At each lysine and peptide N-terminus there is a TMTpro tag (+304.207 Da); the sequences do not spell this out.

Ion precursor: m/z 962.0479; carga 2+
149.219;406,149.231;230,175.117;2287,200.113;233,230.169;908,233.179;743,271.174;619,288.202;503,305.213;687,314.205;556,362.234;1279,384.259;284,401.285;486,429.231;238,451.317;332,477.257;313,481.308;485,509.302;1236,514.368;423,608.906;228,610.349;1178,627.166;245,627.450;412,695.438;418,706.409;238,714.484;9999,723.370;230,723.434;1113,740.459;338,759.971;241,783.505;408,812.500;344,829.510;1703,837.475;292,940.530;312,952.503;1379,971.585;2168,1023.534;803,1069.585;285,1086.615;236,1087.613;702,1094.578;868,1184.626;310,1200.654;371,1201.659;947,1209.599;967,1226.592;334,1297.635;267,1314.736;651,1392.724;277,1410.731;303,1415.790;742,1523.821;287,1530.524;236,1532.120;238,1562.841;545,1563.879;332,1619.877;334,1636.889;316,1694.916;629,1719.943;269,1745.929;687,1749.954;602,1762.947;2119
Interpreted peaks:
175.117  y1 +R
288.202  y2 +I
401.285  y3 +I
514.368  y4 +L
627.450  y5 +L
714.484  y6 +S
829.510  y7 +N[Deamidated]
971.585  y9 +AA
1086.615  y10 +D
1200.654  y11 +N
362.234  b1 +G
509.302  b2 +F
610.349  b3 +T
723.434  b4 +L
837.475  b5 +N
952.503  b6 +D
1023.534  b7 +A
1094.578  b8 +A
1209.599  b9 +N[Deamidated]
271.174  y2-NH3
384.259  y3-NH3
1069.585  y10-NH3
481.308  a2
695.438  a4
314.205  internal SLL
429.231  internal N[Deamidated]SLL
305.213  tag ion
What it could be:
* GFTLNDAAN[Deamidated]SLLIIR (prob. 99%)
PTMs: deamidation on N9
Elemental formula: C80[13C]7H144N20[15N]2O26
Mass error: +0.8 ppm
Cleavages seen: 14 of 14
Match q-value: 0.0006
Observed mass: 1922.081 Da

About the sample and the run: The biological material was derived from Mus musculus. Experimental condition: strain: C57BL/6J; genotype: wild type; mixed in run: ages 6, 15, 24 and 30 months. The sample was digested using trypsin. Instrument | Orbitrap Fusion Lumos.